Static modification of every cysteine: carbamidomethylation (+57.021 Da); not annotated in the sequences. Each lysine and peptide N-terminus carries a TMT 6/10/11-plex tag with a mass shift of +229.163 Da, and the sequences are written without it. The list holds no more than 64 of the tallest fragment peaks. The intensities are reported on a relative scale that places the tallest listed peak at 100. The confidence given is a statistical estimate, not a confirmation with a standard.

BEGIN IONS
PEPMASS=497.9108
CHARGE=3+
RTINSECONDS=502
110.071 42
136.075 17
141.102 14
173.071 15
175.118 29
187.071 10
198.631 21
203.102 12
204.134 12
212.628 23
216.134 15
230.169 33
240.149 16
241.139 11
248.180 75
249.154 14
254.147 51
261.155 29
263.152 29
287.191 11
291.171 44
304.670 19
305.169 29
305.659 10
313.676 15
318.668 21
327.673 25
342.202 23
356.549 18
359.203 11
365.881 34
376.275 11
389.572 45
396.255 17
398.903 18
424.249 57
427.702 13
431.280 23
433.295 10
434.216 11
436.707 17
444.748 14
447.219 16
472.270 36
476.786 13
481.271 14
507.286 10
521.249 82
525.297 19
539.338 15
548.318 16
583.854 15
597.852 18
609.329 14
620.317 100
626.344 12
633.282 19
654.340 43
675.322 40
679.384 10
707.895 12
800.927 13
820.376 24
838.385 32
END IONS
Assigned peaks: y1 +R 175.12; y3 +CV 434.22; y4 +S 521.25; y5 +V 620.32; y6 +W(diox) 838.39; b1 +G 287.19; b2 +H 424.25; b2 2+ 212.63; b3 +T 525.30; b3 2+ 263.15; b4 +E 654.34; b4 2+ 327.67; b5 2+ +W(diox) 436.71; y6-H2O 820.38; b3-H2O 507.29; b3-H2O 2+ 254.15; b4-H2O 2+ 318.67; b5-H2O 2+ 427.70; a2 396.26; a4 626.34; imm H 110.07; cleaved tag 230.17
Top candidate: GHTEW(diox)VSCVR - probable, 90%
Modified residues: dioxidation on W5 | Chemical formula: C60[13C]4H99N18[15N]O20S | Calculated monoisotopic mass: 1490.7139 Da | Error: -2.2 ppm | Observed mass: 1490.711 Da

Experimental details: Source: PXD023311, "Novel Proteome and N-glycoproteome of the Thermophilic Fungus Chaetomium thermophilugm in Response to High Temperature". Organism of origin: Thermochaetoides thermophila. Sample details: strain: CGMCC 3.17990; material: mycelium; medium: CCM medium; time: 3 days growth; temperature: 30, 50 and 55 °C mixed in one TMT set; fraction: 16. Enzyme used for proteolysis: trypsin. MS2 spectra: HCD, acquired on Q Exactive Plus.